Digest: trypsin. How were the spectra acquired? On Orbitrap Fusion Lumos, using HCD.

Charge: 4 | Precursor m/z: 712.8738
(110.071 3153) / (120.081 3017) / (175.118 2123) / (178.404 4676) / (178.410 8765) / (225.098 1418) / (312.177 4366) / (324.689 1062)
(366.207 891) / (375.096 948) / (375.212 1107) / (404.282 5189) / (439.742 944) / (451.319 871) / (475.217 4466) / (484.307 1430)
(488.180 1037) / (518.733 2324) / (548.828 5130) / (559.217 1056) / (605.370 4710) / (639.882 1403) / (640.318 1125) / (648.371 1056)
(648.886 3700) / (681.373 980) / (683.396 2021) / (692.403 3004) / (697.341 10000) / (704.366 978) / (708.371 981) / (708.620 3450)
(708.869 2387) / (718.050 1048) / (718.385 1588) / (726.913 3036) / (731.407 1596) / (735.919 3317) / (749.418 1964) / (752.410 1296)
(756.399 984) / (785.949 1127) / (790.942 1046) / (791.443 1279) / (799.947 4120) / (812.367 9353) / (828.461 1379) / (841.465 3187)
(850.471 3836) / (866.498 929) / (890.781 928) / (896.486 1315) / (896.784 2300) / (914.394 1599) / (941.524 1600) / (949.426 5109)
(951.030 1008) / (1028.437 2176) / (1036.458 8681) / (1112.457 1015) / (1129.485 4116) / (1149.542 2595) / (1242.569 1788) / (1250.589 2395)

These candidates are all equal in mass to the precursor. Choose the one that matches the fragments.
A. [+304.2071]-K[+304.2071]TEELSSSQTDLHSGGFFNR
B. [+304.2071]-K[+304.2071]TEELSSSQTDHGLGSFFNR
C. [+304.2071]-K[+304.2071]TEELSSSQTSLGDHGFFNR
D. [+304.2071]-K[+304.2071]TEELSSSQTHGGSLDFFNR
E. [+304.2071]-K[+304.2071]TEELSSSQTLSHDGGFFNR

E

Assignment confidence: 99%
Fragment annotation: 110.071: H immonium | 120.081: F immonium | 175.118: y1 | 225.098: internal-SH | 475.217: y8(2+) | 484.307: b3(2+) | 518.733: y9(2+) | 548.828: b4(2+) | 605.370: b5(2+) | 639.882: b6-18(2+) | 640.318: y5 | 648.886: b6(2+) | 683.396: b7-18(2+) | 692.403: b7(2+) | 697.341: y6 | 708.371: precursor-18(4+) | 708.620: precursor-17(4+) | 708.869: precursor-17(4+) M+1 | 718.050: b14(3+) | 718.385: b14(3+) M+1 | 726.913: b8-18(2+) | 735.919: b8(2+) | 790.942: b9-18(2+) | 791.443: b9-18(2+) M+1 | 799.947: b9(2+) | 812.367: y7 | 841.465: b10-18(2+) | 850.471: b10(2+) | 941.524: b12-18(2+) | 949.426: y8 | 1036.458: y9 | 1149.542: y10 | 1250.589: y11